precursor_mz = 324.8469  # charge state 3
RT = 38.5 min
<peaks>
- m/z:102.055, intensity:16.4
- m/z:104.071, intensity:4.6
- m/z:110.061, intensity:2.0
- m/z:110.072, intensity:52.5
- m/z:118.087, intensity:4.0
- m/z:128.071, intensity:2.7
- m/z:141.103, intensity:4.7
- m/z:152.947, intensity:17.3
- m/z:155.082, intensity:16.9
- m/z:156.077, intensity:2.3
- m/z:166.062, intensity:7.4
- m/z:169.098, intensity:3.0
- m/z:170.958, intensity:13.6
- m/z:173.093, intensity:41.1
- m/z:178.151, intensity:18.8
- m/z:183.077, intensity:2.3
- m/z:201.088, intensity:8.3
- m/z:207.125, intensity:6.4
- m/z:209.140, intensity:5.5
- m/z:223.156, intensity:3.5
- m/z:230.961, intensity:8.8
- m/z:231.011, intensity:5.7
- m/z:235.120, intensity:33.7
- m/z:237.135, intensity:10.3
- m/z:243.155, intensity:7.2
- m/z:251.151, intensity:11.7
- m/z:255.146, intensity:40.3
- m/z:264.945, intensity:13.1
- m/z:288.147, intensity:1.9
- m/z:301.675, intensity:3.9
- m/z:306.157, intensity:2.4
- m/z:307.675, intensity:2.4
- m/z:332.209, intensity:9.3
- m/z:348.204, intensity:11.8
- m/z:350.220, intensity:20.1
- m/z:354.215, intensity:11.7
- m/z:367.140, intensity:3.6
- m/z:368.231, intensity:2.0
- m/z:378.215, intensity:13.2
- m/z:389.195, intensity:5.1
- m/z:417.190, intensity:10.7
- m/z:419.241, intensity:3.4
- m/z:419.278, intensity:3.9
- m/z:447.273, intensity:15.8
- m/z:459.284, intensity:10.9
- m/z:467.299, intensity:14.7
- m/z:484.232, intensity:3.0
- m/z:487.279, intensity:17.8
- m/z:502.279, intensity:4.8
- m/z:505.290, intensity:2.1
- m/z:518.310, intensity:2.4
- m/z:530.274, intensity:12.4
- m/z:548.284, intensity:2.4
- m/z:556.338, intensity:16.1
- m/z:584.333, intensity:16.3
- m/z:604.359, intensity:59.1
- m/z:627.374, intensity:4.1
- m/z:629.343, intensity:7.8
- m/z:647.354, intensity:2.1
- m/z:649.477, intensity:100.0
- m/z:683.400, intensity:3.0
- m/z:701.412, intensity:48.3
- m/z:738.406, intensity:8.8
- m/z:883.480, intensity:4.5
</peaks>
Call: AEAPHLVHV
Confidence: very strong, 99%
Formula: C44H69N13O12
Precursor mass error: +0.0 ppm
Intensity explained: 49%
Bonds covered: 7 of 8
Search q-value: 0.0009
Protein match: Alpha-L-iduronidase (IDUA, P35475)
Protein positions: 26-34
Species: Homo sapiens
Ions assigned:
m/z 604.359: y5
m/z 110.072: Imm-H
m/z 701.412: y6
m/z 173.093: a2
m/z 255.146: y2
m/z 350.220: internal HLV
m/z 487.279: internal HLVH
m/z 102.055: Imm-E
m/z 584.333: internal PHLVH
m/z 447.273: internal PHLV
m/z 467.299: y4
m/z 348.204: internal PHL
m/z 354.215: y3
m/z 237.135: y2-18
m/z 201.088: b2
m/z 883.480: y8-18
m/z 118.087: y1
m/z 419.241: internal APHL
m/z 306.157: internal APH
m/z 183.077: b2-18

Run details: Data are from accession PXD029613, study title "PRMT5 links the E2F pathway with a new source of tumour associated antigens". Species of origin: Homo sapiens. Conditions of this sample: strain: HCT116; material: colon cancer cells. No protease was added before measurement. Acquisition instrument: Orbitrap Fusion Lumos.